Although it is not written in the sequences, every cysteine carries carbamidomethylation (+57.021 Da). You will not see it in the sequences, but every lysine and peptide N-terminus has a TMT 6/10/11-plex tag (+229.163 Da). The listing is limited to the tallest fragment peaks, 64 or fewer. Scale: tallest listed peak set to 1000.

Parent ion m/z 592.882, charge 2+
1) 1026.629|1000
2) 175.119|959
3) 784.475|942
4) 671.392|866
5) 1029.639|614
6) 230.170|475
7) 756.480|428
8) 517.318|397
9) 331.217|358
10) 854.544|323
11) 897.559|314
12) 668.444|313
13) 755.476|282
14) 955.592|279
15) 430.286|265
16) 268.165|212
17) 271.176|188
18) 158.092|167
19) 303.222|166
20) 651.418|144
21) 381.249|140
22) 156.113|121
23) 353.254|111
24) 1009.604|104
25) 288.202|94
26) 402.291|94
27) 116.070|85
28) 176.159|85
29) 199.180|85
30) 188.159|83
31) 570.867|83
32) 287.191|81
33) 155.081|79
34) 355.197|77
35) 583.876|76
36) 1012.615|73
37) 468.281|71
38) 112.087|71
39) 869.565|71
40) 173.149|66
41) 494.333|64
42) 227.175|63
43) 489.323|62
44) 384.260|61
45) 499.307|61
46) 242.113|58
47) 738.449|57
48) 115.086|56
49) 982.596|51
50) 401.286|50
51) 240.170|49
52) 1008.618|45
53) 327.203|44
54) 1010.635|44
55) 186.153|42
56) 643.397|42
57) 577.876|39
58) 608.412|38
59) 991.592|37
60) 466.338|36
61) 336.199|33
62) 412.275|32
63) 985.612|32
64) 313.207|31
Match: TVSPGLILR
Conf.: confident
Modifications: only the fixed ones; Calculated monoisotopic mass: 1183.7491 Da; Intensity explained: 71%; Backbone bonds with an ion: 7 of 8; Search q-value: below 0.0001; Neutral mass: 1183.749 Da; Order taken from the database: P4-G5
Assigned peaks:
| m/z | ion |
|---|---|
| 112.087 | imm R-NH3 |
| 155.081 | internal-PG |
| 158.092 | y1-NH3 |
| 175.119 | y1 |
| 199.180 | internal-LI-CO |
| 227.175 | internal-LI |
| 230.170 | intact tag |
| 242.113 | internal-SPG |
| 268.165 | internal-PGL |
| 271.176 | y2-NH3 |
| 288.202 | y2 |
| 303.222 | a1 |
| 331.217 | b1 |
| 355.197 | internal-SPGL |
| 381.249 | internal-PGLI |
| 384.260 | y3-NH3 |
| 401.286 | y3 |
| 402.291 | a2 |
| 412.275 | b2-H2O |
| 430.286 | b2 |
| 489.323 | a3 |
| 494.333 | internal-PGLIL |
| 499.307 | b3-H2O |
| 517.318 | b3 |
| 583.876 | parent-H2O^2 |
| 643.397 | a5 |
| 651.418 | y6-NH3 |
| 668.444 | y6 |
| 671.392 | b5 |
| 738.449 | y7-NH3 |
| 755.476 | y7 |
| 756.480 | a6 |
| 784.475 | b6 |
| 854.544 | y8 |
| 869.565 | a7 |
| 897.559 | b7 |
| 1010.635 | b8 |

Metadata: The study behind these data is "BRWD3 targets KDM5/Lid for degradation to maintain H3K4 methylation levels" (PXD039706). Species of origin: Drosophila melanogaster. Sample conditions: material: embryos; time: 18-24 h after egg laying; extract: anti-HA immunoprecipitation; mixed conditions: BRWD3-HA IP and Oregon-R control IP, 3 replicates each. Digest: trypsin. The mass spectrometer used was Orbitrap Fusion, with HCD as the fragmentation method.